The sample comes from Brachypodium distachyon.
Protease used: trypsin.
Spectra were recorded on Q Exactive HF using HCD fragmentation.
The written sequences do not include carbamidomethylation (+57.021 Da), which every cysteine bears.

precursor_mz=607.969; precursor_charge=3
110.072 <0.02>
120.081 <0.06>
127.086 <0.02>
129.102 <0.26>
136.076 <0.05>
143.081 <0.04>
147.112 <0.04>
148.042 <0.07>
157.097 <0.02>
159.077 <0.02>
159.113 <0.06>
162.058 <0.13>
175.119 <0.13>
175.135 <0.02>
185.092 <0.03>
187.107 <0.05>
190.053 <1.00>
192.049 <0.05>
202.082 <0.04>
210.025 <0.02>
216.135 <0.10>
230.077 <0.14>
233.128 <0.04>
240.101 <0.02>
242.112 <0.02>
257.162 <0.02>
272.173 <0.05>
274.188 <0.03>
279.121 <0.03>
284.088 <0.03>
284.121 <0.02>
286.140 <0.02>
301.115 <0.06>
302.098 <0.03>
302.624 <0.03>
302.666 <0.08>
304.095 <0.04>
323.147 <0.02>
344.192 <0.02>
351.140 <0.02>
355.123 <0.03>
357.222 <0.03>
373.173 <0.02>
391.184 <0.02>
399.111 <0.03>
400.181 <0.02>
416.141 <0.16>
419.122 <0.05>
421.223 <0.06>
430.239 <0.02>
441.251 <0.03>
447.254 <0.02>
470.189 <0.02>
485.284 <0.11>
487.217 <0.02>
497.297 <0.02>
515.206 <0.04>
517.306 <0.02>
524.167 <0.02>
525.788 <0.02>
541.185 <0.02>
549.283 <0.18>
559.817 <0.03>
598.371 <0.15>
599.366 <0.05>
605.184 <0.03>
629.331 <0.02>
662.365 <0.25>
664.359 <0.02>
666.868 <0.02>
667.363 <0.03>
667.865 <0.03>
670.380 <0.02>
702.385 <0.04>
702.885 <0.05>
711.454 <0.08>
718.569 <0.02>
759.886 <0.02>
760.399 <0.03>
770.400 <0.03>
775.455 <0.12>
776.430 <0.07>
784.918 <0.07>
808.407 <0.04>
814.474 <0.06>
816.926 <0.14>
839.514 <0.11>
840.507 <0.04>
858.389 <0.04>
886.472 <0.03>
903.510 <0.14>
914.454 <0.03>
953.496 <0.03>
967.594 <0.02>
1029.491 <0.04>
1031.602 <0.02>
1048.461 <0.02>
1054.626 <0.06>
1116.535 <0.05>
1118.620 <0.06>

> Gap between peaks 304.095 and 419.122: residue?
For a gap of 115.027, the match is aspartate (D), with residue mass 115.027.

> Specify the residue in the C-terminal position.
Residue: arginine (R).

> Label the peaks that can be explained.
y1 +R 175.119; y2 +V 274.188; y3 +M[Oxidation] 421.223; y4 +Q 549.283; y5 +L 662.365; y6 +I 775.455; y7 +Q 903.510; y8 +K 1031.602; y9 +S 1118.620; y9²⁺ 559.817; y11²⁺ +DV 666.868; y12²⁺ +A 702.385; y14²⁺ +ND 816.926; b1 +[Acetyl]-M[Oxidation] 190.053; b2 +N 304.095; b3 +D 419.122; b5 +AD 605.184; y2-NH3 257.162; y3-CH4SO 357.222; y4-CH4SO 485.284; y5-CH4SO 598.371; y6-CH4SO 711.454; y7-CH4SO 839.514; y7-NH3 886.472; y14-CH4SO²⁺ 784.918; y14-NH3²⁺ 808.407; b3-CH4SO 355.123; b5-CH4SO 541.185; a1 162.058; internal-VS-CO 159.113; internal-VS 187.107; internal-ND-CO 202.082; internal-SK 216.135; internal-ND 230.077; internal-ADV 286.140; internal-NDA 301.115; internal-DAD 302.098; internal-SKQ 344.192; internal-ADVS 373.173; internal-NDAD 416.141; y12²⁺ iso1 702.885

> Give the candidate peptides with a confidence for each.
[Acetyl]-M[Oxidation]NDADVSKQILQM[Oxidation]VR (0.99)

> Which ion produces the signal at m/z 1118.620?
The signal at m/z 1118.620 corresponds to y9, namely the last 9 residues (SKQILQMVR), charge 1+.

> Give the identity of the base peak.
m/z 190.053, ion b1, the first residue (M), charge 1+.

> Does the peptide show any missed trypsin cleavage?
1 skipped, after K8.

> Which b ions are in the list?
b1, b2, b3 and b5.